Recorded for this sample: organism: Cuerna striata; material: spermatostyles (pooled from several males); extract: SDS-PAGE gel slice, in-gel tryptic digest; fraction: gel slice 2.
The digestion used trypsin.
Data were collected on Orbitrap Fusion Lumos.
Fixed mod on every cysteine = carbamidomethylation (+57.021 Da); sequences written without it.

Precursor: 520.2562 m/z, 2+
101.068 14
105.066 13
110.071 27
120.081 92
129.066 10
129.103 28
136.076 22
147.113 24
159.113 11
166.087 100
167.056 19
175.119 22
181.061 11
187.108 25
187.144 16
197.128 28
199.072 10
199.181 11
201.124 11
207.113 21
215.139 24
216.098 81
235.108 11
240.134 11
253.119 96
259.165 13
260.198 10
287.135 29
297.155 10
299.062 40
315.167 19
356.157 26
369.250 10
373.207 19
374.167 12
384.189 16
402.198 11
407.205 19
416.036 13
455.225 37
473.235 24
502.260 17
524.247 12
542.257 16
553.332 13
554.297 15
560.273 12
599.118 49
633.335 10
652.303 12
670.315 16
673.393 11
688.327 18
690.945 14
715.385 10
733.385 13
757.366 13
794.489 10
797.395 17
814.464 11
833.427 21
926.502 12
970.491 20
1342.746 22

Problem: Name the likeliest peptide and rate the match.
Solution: SQASVSQVSF
Match probability: 0.99
Other possibilities: none close

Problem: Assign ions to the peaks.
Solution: 166.087: y1, 253.119: y2, 216.098: b2, 287.135: b3, 374.167: b4, 473.235: b5, 560.273: b6, 688.327: b7, 235.108: y2-H2O, 199.072: b2-NH3, 356.157: b4-H2O, 455.225: b5-H2O, 542.257: b6-H2O, 670.315: b7-H2O, 159.113: int(SV-CO), 187.108: int(SV), 297.155: int(VSQ-H2O), 315.167: int(VSQ), 402.198: int(SVSQ), 120.081: F immonium

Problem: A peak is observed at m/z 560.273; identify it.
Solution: The peak at m/z 560.273 is the ion b6, which here means the first 6 residues (SQASVS), charge 1+.

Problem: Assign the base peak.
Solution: What appears at m/z 166.087 is y1, namely the last residue (F), charge 1+.

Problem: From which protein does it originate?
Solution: Uncharacterized protein (g.32133, A0A1B6GX85, Cuerna arida), residues 108 to 117.

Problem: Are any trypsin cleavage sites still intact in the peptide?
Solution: Missed cleavages: none.